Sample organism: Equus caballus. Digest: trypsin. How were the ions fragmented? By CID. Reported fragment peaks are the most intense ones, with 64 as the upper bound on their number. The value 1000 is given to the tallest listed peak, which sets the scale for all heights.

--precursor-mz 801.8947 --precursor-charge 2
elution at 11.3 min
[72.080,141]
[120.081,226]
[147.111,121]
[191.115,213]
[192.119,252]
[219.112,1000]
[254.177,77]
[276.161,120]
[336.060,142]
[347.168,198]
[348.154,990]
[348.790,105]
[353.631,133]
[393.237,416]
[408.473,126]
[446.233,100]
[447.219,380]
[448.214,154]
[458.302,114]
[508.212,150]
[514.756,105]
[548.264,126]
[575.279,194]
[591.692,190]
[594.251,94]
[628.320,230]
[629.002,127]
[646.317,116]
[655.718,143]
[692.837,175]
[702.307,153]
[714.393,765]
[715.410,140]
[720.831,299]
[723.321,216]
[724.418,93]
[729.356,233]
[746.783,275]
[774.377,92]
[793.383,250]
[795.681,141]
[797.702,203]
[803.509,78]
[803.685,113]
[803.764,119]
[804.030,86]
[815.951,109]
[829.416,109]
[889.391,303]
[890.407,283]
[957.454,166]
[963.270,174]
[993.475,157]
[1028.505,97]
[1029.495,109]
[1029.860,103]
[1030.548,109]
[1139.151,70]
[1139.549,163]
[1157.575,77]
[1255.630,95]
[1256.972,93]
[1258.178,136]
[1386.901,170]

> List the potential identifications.
AFEVQAQDPNRAEK (confidence 99%)

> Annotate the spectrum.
{"immonium V": 72.080, "immonium F": 120.081, "y1": 147.111, "a2": 191.115, "b2": 219.112, "b3": 348.154, "b4": 447.219, "y9++": 514.756, "b5": 575.279, "y11++": 628.320, "b6": 646.317, "y12++": 692.837, "y6": 714.393, "b7": 774.377, "p-NH3++": 793.383, "y7": 829.416, "b8": 889.391, "y8": 957.454, "y9": 1028.505, "y10-NH3": 1139.549, "y11": 1255.630}

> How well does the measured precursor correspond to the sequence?
Referenced to the computed m/z of 801.8972, the error is -3.1 ppm.

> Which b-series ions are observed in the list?
b2, b3, b4, b5, b6, b7 and b8.

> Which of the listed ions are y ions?
y1, y6, y7, y8, y9, y11 and y12.

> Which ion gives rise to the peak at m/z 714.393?
The ion at m/z 714.393 is y6, corresponding to the last 6 residues (PNRAEK), charge 1+.